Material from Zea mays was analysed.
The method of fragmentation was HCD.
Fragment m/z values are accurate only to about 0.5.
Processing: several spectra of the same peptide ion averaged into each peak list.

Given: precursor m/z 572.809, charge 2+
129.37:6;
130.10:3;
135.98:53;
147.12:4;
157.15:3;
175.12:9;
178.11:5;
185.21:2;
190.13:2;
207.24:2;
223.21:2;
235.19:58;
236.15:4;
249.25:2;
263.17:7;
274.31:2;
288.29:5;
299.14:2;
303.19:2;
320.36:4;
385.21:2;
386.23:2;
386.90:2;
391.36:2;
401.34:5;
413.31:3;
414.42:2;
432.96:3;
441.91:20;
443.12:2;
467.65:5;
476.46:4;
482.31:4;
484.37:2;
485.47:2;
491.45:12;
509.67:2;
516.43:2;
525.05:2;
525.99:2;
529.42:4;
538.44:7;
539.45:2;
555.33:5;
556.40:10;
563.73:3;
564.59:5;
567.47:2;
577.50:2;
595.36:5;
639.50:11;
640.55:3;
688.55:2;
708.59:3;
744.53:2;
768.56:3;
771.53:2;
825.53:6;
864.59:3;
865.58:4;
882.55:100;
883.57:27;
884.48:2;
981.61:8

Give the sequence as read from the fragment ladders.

The precursor at m/z 572.809 with charge 2+ has a neutral mass of 1143.603 Da.

y ladder, read from the C-terminal end, beginning with water plus a proton (19.018):
y1 175.12: +156.10 = R
y2 288.29: +113.17 = L/I
y3 401.34: +113.05 = L/I
y4 538.44: +137.10 = H
y5 639.50: +101.06 = T
y6 768.56: +129.06 = E
y7 825.53: +56.97 = G
y8 882.55: +57.02 = G
y9 981.61: +99.06 = V
Delta mass, final y ion to intact peptide (MH+): 163.00 = Y

Match: YVGGETHIIR, calculated mass 1143.604 Da. Caveat: nothing in these steps tells L from I.

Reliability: 99%
Fragment ions:
y1-H2O	157.15
y1	175.12
a2	235.19
b2	263.17
y2	288.29
y3	401.34
y7^2	413.31
y8^2	441.91
y9^2	491.45
y4	538.44
y4 M+1	539.45
y5	639.50
y5 M+1	640.55
y6	768.56
y7	825.53
y8-H2O	864.59
y8-NH3	865.58
y8	882.55
y8 M+1	883.57
y9	981.61